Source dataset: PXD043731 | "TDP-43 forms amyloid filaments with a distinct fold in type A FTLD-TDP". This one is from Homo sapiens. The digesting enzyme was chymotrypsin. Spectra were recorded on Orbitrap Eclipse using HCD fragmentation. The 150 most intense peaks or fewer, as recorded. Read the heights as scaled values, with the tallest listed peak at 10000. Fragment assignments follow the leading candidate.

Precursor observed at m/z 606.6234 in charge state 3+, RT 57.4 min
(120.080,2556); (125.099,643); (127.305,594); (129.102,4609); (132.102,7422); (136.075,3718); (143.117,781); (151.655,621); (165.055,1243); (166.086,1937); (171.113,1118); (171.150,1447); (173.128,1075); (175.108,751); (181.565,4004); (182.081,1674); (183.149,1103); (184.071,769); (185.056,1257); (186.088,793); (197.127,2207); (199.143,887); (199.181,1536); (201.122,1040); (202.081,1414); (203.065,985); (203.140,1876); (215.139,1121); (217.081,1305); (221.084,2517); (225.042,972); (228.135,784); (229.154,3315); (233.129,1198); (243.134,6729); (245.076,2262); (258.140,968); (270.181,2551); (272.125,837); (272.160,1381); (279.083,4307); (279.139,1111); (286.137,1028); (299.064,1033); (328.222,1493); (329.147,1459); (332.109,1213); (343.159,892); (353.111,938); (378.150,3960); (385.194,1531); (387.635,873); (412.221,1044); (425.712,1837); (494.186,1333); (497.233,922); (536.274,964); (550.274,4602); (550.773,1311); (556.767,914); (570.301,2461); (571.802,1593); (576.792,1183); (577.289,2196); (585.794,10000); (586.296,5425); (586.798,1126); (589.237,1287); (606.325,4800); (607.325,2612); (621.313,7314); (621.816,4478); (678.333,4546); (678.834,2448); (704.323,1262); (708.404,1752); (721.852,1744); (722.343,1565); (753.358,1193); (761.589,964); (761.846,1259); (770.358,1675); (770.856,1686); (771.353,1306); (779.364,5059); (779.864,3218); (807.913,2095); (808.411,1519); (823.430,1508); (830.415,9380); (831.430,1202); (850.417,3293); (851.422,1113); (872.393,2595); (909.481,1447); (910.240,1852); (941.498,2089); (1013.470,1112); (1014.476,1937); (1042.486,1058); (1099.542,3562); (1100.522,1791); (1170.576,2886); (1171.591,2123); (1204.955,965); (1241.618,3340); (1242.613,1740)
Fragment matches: 585.794 -> b_10^2 | 132.102 -> y_1 | 621.313 -> b_11^2 | 243.134 -> y_2-H2O | 586.296 -> b_10^2 M+1 | 779.364 -> b_14^2 | 550.274 -> b_9^2 | 678.333 -> b_12^2 | 621.816 -> b_11^2 M+1 | 1099.542 -> b_9 | 1241.618 -> b_11 | 779.864 -> b_14^2 M+1 | 1170.576 -> b_10 | 120.080 -> immonium F | 678.834 -> b_12^2 M+1 | 708.404 -> b_6 | 721.852 -> b_13^2 | 1242.613 -> b_11 M+1 | 770.856 -> b_14-H2O^2 M+1 | 770.358 -> b_14-H2O^2 | 823.430 -> b_7 | 550.773 -> b_9^2 M+1 | 771.353 -> b_14-H2O^2 M+2 | 332.109 -> internal SDE | 576.792 -> b_10-H2O^2 | 586.798 -> b_10^2 M+2 | 412.221 -> b_7^2 | 272.125 -> internal EAA
Suggested sequence: KVETLHDFEAANSDEL, 0.99
PTMs: none; Calculated mass: 1816.8479 Da; Error: +0.2 ppm; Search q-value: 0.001; Source protein: Amphiphysin (AMPH, P49418); Protein positions: 626-641; Residues the ladder does not order: K1-H6, F8-E9